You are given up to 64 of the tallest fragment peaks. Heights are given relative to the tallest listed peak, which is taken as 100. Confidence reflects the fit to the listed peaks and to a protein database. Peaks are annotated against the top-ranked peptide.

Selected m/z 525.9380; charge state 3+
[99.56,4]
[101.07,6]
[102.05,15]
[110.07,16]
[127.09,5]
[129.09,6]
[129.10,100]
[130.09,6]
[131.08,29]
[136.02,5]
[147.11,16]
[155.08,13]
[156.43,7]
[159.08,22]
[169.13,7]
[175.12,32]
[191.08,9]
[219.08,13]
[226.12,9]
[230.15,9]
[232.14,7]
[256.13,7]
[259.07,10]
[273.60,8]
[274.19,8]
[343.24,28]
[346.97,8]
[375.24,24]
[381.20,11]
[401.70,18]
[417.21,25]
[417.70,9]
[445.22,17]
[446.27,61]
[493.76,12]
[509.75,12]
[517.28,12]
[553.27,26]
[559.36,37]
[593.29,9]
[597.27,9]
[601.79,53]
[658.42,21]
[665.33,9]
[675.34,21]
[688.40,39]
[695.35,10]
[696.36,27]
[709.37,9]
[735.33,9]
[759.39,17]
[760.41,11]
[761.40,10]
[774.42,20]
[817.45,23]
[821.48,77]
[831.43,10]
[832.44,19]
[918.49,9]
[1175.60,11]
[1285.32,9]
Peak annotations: 175.12 is y1 +R, 274.19 is y2 +V, 375.24 is y3 +T, 446.27 is y4 +A, 559.36 is y5 +L, 688.40 is y6 +E, 817.45 is y7 +E, 918.49 is y8 +T, 1175.60 is y10 +EQ, 709.37 is y12²⁺ +NK, 159.08 is b2 +SA, 131.08 is a2, 101.07 is Q immonium, 102.05 is E immonium
Top candidate: SANKEQTEELATVR (high)
Modified residues: none
Chemical formula: C64H110N20O26
Theoretical neutral mass: 1574.7900 Da
Intensity explained: 30%
Backbone bonds with an ion: 10 of 13
From protein: Surface antigen repeat-containing protein (TGME49_213392, S8GRL1)
Location: 1959-1972
Protein's organism: Toxoplasma gondii
Neutral mass: 1574.792 Da
Order not shown by the fragments: S1-A2, N3-K4, E5-Q6

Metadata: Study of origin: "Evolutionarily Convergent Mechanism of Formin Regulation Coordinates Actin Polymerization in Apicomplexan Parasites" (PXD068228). Biological source: Toxoplasma gondii ME49. The sample: strain: ME49; extract: in-gel tryptic digest. Protease: trypsin. Measurements were performed with Orbitrap Eclipse as the instrument.